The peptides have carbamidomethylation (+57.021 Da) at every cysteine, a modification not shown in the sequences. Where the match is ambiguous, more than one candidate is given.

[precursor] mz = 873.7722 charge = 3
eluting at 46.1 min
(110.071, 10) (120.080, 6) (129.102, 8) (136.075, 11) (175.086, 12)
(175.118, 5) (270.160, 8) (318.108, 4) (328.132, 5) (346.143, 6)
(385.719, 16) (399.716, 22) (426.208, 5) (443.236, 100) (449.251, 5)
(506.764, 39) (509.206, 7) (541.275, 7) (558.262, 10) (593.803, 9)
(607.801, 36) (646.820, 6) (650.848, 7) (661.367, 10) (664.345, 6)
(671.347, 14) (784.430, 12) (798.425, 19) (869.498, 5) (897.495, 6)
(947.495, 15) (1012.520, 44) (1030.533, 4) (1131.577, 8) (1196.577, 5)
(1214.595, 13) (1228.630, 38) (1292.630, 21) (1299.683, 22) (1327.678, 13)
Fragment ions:
175.118 → y(1) +R
443.236 → y(4) +PNG
558.262 → y(5) +D
671.347 → y(6) +I
784.430 → y(7) +L
947.495 → y(8) +Y
1292.630 → y(11) +PTM[+15.9949]
646.820 → y(11)²⁺
661.367 → b(5)
798.425 → b(6) +H
399.716 → b(6)²⁺
897.495 → b(7) +V
449.251 → b(7)²⁺
1012.520 → b(8) +D
506.764 → b(8)²⁺
1214.595 → b(9) +W[+15.9949]
607.801 → b(9)²⁺
1327.678 → b(10) +I
664.345 → b(10)²⁺
426.208 → y(4)-NH3
1030.533 → y(9)-CH4SO
1131.577 → y(10)-CH4SO
1228.630 → y(11)-CH4SO
1196.577 → b(9)-H2O
869.498 → a(7)
1299.683 → a(10)
318.108 → internal DW[+15.9949]
328.132 → internal PTM[+15.9949]-H2O
346.143 → internal PTM[+15.9949]
509.206 → internal PTM[+15.9949]Y
110.071 → imm H
136.075 → imm Y
Best candidate: IDRLYHVDW[+15.9949]IPTM[+15.9949]YLIDPNGR (prob. 85%)
Monoisotopic mass: 2618.2951 Da; Mass error: -0.1 ppm; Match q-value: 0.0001

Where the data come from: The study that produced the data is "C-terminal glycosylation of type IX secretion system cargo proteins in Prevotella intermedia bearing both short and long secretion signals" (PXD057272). The sample originates from Prevotella intermedia ATCC 25611 = DSM 20706. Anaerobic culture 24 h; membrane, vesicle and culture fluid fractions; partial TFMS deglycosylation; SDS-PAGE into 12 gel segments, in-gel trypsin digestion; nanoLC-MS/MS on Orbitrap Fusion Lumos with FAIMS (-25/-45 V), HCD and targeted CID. Conditions of this sample: strain: ATCC 25611; medium: brain-heart infusion and tryptic soy broth with hemin, vitamin K and cysteine; time: 24 h growth. Protease: trypsin. Spectra from Orbitrap Fusion Lumos.